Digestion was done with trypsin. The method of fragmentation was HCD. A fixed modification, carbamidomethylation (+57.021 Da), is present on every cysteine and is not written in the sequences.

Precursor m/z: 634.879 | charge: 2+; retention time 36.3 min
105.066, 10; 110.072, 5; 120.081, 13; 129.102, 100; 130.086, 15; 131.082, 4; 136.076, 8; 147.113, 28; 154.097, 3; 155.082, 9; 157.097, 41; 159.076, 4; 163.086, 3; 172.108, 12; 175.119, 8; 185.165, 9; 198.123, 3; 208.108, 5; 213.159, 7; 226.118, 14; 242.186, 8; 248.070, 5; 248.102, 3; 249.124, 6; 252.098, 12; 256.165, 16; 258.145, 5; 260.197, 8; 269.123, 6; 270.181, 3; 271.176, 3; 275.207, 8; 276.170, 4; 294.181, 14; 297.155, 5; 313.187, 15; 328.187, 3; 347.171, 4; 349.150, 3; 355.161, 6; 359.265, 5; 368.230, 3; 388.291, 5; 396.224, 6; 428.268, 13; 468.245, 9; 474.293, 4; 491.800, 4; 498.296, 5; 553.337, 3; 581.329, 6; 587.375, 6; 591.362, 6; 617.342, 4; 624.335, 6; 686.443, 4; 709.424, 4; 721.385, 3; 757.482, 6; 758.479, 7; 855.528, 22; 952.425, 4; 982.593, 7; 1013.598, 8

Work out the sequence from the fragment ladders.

The precursor m/z of 634.879 at charge 2+ translates to a neutral mass of 1267.743 Da.

y series | from C-terminus | start H2O + H+ (19.018):
y1 147.113: +128.095 = K
y2 275.207: +128.094 = K
y3 388.291: +113.084 = L/I
y? 758.479: +370.188 = an unassigned stretch
y? 855.528: +97.049 = P
y? 1013.598: +158.070 = a gap, perhaps A + S, or G + T
Spacing between the final y ion and MH+: 255.15 = a gap, perhaps R + V

b ions: N-terminus first, starting mass one proton (1.007):
b? 157.097: +156.090 = a gap, perhaps R, or G + V
b? 256.165: +99.068 = V
b? 313.187: +57.022 = G

Given the precursor mass, the b ion at 313.187 and the y ion at 855.528 break bonds that are 101.04 apart: T

So far the sequence reads <156.090>VGTP<370.188>LKK, with masses in place of the unread parts. L is written for L/I.

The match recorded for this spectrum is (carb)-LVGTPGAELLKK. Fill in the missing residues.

- (carb)-L: calculated 156.090, observed 156.090
- GAEL: calculated 370.185, observed 370.188
Total: 1267.750 Da calculated, 1267.743 Da from the precursor.

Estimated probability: 99%
Annotation:
129.102  a1+
157.097  b1+
147.113  y1+
855.528  y8+
256.165  b2+
313.187  b3+
130.086  y1-NH3+
226.118  int. PGA
428.268  y8++
155.082  int. PG
468.245  int. PGAEL
242.186  int. LK
1013.598  y10+
275.207  y2+
758.479  y7+
581.329  int. PGAELL
355.161  int. PGAE
396.224  b4-H2O+
498.296  y10-H2O++
388.291  y3+
258.145  int. VGT
159.076  int. GT
131.082  int. GT-CO